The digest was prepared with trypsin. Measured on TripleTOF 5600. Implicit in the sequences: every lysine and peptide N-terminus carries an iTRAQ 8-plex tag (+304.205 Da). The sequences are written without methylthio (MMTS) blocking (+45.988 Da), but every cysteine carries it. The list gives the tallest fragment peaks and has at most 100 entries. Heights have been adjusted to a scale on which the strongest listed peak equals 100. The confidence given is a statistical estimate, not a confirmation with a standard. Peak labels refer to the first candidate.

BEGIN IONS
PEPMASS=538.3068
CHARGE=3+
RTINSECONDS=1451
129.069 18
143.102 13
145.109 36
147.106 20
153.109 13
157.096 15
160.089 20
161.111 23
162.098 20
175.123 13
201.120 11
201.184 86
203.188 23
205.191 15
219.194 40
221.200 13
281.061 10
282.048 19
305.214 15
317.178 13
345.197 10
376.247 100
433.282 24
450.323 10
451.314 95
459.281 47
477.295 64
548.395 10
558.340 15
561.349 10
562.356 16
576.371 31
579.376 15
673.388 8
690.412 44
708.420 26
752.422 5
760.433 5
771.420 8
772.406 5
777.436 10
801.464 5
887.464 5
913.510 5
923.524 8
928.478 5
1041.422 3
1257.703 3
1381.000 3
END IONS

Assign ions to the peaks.
- 451.314: y1
- 579.376: y2
- 708.420: y3
- 923.524: y5
- 376.247: b1
- 477.295: b2
- 576.371: b3
- 690.412: b4
- 777.436: b5
- 562.356: y2-NH3
- 459.281: b2-H2O
- 673.388: b4-NH3
- 305.214: cleaved tag

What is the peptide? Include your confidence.
ATVNSQEQK [0.99]

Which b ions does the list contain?
b1, b2, b3, b4 and b5.

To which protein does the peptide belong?
Dual specificity mitogen-activated protein kinase kinase 6 (MAP2K6, P52564), residues 86 to 94 (shared; other genes: 1).

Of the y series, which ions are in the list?
y1, y2, y3 and y5.

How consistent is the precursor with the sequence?
The error is -3.5 ppm, given a calculated m/z of 538.3087.